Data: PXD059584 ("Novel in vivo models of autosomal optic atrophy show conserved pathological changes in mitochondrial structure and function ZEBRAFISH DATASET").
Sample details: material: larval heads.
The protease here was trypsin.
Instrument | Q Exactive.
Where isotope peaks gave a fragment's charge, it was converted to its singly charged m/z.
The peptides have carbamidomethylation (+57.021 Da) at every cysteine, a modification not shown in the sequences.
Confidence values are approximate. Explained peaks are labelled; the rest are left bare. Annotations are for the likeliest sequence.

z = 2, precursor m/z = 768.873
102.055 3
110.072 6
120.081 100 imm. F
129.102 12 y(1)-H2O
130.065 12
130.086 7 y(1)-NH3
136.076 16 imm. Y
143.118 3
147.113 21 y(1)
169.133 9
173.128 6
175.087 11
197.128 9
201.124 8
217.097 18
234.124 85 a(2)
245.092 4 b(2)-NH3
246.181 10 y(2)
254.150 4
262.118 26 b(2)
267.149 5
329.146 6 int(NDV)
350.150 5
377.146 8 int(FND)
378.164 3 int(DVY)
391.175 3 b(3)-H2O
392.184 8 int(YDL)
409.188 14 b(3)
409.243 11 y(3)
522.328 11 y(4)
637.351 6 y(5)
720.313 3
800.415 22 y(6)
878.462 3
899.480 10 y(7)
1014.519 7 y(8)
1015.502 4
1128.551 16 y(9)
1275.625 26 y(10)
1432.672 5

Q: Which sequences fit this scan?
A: {"NFFNDVYDLYVK": "high, 99%"}

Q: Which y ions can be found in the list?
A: y1, y2, y3, y4, y5, y6, y7, y8, y9 and y10.